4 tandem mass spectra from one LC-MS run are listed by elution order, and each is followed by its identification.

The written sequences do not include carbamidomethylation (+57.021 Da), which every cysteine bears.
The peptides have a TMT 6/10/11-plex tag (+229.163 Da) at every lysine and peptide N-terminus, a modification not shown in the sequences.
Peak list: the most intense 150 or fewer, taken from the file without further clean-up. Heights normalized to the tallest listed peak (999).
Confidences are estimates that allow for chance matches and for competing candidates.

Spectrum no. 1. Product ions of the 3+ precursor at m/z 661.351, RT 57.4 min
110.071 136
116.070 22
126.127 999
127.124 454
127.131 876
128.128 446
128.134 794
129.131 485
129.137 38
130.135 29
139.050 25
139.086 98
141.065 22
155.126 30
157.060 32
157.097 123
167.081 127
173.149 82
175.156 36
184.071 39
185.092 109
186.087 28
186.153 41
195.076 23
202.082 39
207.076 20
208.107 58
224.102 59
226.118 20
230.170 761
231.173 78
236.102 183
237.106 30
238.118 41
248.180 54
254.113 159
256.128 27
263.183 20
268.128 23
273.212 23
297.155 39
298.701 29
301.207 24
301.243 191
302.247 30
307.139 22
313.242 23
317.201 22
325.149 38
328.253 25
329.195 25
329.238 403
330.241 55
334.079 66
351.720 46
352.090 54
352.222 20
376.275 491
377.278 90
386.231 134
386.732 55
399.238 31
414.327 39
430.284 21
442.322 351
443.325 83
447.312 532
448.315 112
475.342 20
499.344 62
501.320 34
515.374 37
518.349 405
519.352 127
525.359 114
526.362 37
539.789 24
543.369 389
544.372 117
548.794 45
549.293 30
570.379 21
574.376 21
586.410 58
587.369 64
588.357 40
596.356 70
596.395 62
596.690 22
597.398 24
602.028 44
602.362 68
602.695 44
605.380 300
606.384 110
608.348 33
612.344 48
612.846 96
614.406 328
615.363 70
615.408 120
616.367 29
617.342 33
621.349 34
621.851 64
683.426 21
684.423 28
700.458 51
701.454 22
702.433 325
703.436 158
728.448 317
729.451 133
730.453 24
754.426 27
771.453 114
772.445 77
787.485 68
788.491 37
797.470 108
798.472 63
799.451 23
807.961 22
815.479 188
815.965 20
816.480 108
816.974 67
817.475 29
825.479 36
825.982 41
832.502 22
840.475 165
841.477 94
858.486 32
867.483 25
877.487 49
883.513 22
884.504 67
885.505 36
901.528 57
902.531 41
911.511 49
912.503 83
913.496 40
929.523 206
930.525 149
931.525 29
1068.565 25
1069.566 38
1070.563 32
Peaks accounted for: y1 = 376.275; y2 = 447.312; y3 = 518.349; y4 = 605.380; y5 = 702.433; y5++ = 351.720; b1 = 329.238; b2 = 442.322; b3 = 543.369; b4 = 614.406; b5 = 728.448; b6 = 815.479; b7 = 929.523; y2-NH3 = 430.284; y3-NH3 = 501.320; y4-H2O = 587.369; y4-NH3 = 588.357; y5-H2O = 684.423; y6-H3PO4 = 771.453; y6-H3PO4++ = 386.231; y7-H3PO4 = 858.486; b3-H2O = 525.359; b4-H2O = 596.395; b6-H2O = 797.470; b7-H2O = 911.511; b7-NH3 = 912.503; a1 = 301.243; a2 = 414.327; a3 = 515.374; a4 = 586.410; a5 = 700.458; a6 = 787.485; a7 = 901.528; internal-PS-CO = 157.097; internal-PS-H2O = 167.081; internal-NS-H2O = 184.071; internal-PS = 185.092; internal-AN = 186.087; internal-NS = 202.082; internal-PSA-H2O = 238.118; internal-PSA = 256.128; internal-PSS(+79.97)-H2O = 334.079; internal-PSS(+79.97) = 352.090; cleaved tag = 230.170; reporter = 126.127; reporter = 127.124; reporter = 127.131; reporter = 128.128; reporter = 128.134; reporter = 129.131; reporter = 129.137; reporter = 130.135; cleaved tag M+1 = 231.173; a1 M+1 = 302.247; b1 M+1 = 330.241; y5++ M+1 = 352.222; y1 M+1 = 377.278; y6-H3PO4++ M+1 = 386.732; b2 M+1 = 443.325; y2 M+1 = 448.315; y3 M+1 = 519.352; b3-H2O M+1 = 526.362; b3 M+1 = 544.372; b4-H2O M+1 = 597.398; y4 M+1 = 606.384; b4 M+1 = 615.408; y5 M+1 = 703.436; b5 M+1 = 729.451; b5 M+2 = 730.453; a6 M+1 = 788.491; b6-H2O M+1 = 798.472; b6 M+1 = 816.480; a7 M+1 = 902.531; b7 M+1 = 930.525; b7 M+2 = 931.525
Assignment: VLTANSNPSS(+79.97)PSAAK
Match confidence: 98%
Other contenders: none in contention

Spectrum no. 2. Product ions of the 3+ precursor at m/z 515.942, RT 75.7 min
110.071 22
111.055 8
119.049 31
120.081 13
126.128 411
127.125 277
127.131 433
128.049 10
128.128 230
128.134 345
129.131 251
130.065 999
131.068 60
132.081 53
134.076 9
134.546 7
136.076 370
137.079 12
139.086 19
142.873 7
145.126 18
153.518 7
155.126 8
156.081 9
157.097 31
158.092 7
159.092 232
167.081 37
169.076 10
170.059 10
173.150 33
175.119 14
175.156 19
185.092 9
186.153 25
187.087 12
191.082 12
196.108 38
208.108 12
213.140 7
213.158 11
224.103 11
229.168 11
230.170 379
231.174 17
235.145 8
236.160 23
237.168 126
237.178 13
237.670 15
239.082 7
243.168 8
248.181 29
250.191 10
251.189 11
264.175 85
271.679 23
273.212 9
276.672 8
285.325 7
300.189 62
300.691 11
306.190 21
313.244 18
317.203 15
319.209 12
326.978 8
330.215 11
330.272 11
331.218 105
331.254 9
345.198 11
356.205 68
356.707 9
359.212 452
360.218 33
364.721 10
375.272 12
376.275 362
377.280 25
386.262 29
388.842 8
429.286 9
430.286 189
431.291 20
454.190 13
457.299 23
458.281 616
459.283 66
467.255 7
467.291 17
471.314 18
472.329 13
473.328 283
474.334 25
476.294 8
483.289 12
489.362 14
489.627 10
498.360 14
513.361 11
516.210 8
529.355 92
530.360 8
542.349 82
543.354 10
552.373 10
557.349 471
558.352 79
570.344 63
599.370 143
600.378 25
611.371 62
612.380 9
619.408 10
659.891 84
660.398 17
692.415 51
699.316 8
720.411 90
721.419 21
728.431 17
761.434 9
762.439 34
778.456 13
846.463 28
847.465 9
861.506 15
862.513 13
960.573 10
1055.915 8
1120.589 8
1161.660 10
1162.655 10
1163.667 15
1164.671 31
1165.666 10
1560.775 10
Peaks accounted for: y1 = 376.275; y2 = 473.328; y2++ = 237.168; b1 = 359.212; b2 = 458.281; b3 = 557.349; b4 = 720.411; y3-H3PO4 = 542.349; y3-H3PO4++ = 271.679; y4-H3PO4 = 728.431; y4-H3PO4++ = 364.721; a1 = 331.218; a2 = 430.286; a3 = 529.355; a4 = 692.415; imm Y = 136.076; imm W = 159.092; cleaved tag = 230.170; reporter = 126.128; reporter = 127.125; reporter = 127.131; reporter = 128.128; reporter = 128.134; reporter = 129.131; imm Y M+1 = 137.079; cleaved tag M+1 = 231.174; y2++ M+1 = 237.670; b1 M+1 = 360.218; y1 M+1 = 377.280; a2 M+1 = 431.291; b2 M+1 = 459.283; y2 M+1 = 474.334; a3 M+1 = 530.360; y3-H3PO4 M+1 = 543.354; b3 M+1 = 558.352; b4 M+1 = 721.419
Assignment: EVVYWS(+79.97)PK
Match confidence: 99%
Other contenders: none in contention

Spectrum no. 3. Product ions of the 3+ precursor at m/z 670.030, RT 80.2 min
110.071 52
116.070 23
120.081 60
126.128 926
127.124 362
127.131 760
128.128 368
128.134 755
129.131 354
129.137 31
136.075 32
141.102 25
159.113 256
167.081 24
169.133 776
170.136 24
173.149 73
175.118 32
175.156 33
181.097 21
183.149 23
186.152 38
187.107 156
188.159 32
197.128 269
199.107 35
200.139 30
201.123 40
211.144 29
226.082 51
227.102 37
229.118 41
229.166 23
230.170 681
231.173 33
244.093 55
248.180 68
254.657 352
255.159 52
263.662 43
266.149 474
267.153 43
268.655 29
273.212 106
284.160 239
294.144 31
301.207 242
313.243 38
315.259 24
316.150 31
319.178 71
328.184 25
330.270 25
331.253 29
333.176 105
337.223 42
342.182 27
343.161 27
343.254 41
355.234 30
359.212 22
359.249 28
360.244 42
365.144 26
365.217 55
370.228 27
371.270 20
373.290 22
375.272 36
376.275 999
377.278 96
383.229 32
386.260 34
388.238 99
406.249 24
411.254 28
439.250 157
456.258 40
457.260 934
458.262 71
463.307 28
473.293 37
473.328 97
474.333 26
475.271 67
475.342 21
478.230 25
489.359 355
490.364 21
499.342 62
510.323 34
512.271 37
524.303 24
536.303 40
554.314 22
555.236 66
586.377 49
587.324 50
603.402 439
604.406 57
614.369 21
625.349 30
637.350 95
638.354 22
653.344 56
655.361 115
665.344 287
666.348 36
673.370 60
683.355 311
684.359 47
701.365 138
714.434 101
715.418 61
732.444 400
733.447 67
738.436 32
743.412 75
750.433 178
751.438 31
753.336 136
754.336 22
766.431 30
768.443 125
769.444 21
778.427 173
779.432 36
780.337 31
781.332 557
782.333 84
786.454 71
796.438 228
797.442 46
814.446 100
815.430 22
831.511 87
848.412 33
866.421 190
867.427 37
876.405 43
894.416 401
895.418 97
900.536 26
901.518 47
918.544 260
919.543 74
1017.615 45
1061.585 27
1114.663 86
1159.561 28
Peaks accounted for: y1 = 376.275; y2 = 489.359; y3 = 603.402; y4 = 732.444; y5 = 831.511; y6 = 918.544; y7 = 1017.615; y8 = 1114.663; b1 = 301.207; b2 = 388.238; b3 = 555.236; b5 = 781.332; b6 = 894.416; y1-NH3 = 359.249; y3-NH3 = 586.377; y4-H2O = 714.434; y4-NH3 = 715.418; y6-H2O = 900.536; y6-NH3 = 901.518; b2-H2O = 370.228; b3-H3PO4 = 457.260; b4-H3PO4 = 554.314; b5-H3PO4 = 683.355; b6-H3PO4 = 796.438; b6-H2O = 876.405; b9-H2O = 1159.561; a1 = 273.212; a2 = 360.244; a5 = 753.336; a6 = 866.421; internal-VS-CO = 159.113; internal-PV-CO = 169.133; internal-LP-CO = 183.149; internal-VS = 187.107; internal-PV = 197.128; internal-PE-CO = 199.107; internal-VE-CO = 201.123; internal-LP = 211.144; internal-EN-H2O = 226.082; internal-PE = 227.102; internal-VE = 229.118; internal-EN = 244.093; internal-PVS-H2O = 266.149; internal-PVS = 284.160; internal-SVE = 316.150; internal-VEN = 343.161; internal-PVSV = 383.229; internal-PVSVE = 512.271; internal-PELPV = 536.303; cleaved tag = 230.170; reporter = 126.128; reporter = 127.124; reporter = 127.131; reporter = 128.128; reporter = 128.134; reporter = 129.131; reporter = 129.137; internal-PV-CO M+1 = 170.136; cleaved tag M+1 = 231.173; internal-PVS-H2O M+1 = 267.153; y1 M+1 = 377.278; b3-H3PO4 M+1 = 458.262; y2 M+1 = 490.364; y3 M+1 = 604.406; b5-H3PO4 M+1 = 684.359; y4 M+1 = 733.447; a5 M+1 = 754.336; b5 M+1 = 782.333; b6-H3PO4 M+1 = 797.442; a6 M+1 = 867.427; b6 M+1 = 895.418; y6 M+1 = 919.543
Assignment: ASS(+79.97)PELPVSVENIK
Match confidence: 98%
Other contenders: none in contention

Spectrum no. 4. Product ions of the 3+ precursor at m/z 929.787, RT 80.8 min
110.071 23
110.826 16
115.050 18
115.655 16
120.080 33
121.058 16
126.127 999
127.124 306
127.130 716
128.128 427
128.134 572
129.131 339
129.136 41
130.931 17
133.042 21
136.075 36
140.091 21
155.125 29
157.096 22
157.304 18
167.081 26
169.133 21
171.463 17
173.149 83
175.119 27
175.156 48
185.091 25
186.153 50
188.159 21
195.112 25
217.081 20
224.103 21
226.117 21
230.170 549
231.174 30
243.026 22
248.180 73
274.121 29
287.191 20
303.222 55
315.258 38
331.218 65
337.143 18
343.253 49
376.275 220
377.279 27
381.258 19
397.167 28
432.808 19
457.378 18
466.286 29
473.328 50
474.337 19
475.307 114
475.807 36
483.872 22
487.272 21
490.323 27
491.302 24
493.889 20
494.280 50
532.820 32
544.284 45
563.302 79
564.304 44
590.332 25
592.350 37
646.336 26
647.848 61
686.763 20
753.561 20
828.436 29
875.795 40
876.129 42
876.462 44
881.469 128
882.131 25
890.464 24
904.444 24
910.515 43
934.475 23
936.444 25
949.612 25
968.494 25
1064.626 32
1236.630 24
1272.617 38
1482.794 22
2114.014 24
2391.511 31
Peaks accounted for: y1 = 376.275; y2 = 491.302; y3 = 592.350; y4 = 949.612; y4++ = 475.307; y5 = 1064.626; y5++ = 532.820; y6++ = 590.332; y7++ = 647.848; b1 = 331.218; b2 = 494.280; b3-H3PO4 = 563.302; a1 = 303.222; a2 = 466.286; imm C(cam) = 133.042; imm Y = 136.075; cleaved tag = 230.170; reporter = 126.127; reporter = 127.124; reporter = 127.130; reporter = 128.128; reporter = 128.134; reporter = 129.131; reporter = 129.136; cleaved tag M+1 = 231.174; y1 M+1 = 377.279; y4++ M+1 = 475.807; b3-H3PO4 M+1 = 564.304
Assignment: TYS(+79.97)M(+15.99)ICLAIDDDDKTDK
Match confidence: 99%
Other contenders: none in contention

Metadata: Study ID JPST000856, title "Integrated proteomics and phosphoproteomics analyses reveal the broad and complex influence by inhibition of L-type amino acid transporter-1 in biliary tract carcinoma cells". The biological source of the sample is Homo sapiens. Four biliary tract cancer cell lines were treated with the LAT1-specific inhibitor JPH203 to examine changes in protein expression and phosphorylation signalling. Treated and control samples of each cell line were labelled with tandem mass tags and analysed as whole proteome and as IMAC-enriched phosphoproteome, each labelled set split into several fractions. Recorded for this sample: strain: HuCCT1; material: biliary tract cancer cells; extract: IMAC phosphopeptide enrichment. Protease used: trypsin. Instrument for these spectra: Q Exactive.